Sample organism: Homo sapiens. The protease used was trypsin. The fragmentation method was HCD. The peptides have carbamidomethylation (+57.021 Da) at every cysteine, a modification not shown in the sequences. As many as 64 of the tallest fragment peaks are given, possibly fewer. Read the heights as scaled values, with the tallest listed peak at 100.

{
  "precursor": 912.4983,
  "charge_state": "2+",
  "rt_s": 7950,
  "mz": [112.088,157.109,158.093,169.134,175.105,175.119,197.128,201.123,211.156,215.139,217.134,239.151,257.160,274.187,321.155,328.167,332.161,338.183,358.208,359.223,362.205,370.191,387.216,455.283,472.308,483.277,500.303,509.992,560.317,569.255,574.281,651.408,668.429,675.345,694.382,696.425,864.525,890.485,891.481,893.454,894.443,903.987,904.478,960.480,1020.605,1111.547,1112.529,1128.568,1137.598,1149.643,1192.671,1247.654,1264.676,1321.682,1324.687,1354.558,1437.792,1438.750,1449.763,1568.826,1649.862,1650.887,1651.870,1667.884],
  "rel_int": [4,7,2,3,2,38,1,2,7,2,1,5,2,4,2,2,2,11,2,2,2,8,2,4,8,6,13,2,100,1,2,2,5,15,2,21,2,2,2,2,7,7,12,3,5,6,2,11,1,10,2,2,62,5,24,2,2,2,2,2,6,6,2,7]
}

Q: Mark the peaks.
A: 175.119 is y1 +R, 274.187 is y2 +V, 560.317 is y5 +GQT, 675.345 is y6 +D, 960.480 is y9 +GVE, 1128.568 is y11 +PA, 1324.687 is y13 +PV, 1437.792 is y14 +I, 1568.826 is y15 +M, 1667.884 is y16 +V, 387.216 is b3 +RVM, 500.303 is b4 +I, 696.425 is b6 +PV, 864.525 is b8 +PA, 1020.605 is b10 +GV, 1149.643 is b11 +E, 1264.676 is b12 +D, 1321.682 is b13 +G, 1449.763 is b14 +Q, 1649.862 is b16 +TV, 157.109 is y1-H2O, 158.093 is y1-NH3, 257.160 is y2-NH3, 358.208 is y3-NH3, 1111.547 is y11-NH3, 239.151 is b2-NH3, 370.191 is b3-NH3, 483.277 is b4-NH3, 1247.654 is b12-NH3, 359.223 is a3, 472.308 is a4, 668.429 is a6, 903.987 is prec-NH3++, 169.134 is int. PV-CO, 197.128 is int. PV, 201.123 is int. TV, 569.255 is int. PAGVED, 112.088 is imm. R-NH3

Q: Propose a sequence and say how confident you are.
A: RVMIPVPAGVEDGQTVR 99%

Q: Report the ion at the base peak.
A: Assignment for m/z 560.317: y5, i.e. the last 5 residues (GQTVR), charge 1+.

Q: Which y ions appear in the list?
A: y1, y2, y5, y6, y9, y11, y13, y14, y15 and y16.

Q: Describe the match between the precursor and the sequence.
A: theoretical_mz=912.4935; error=+5.3 ppm.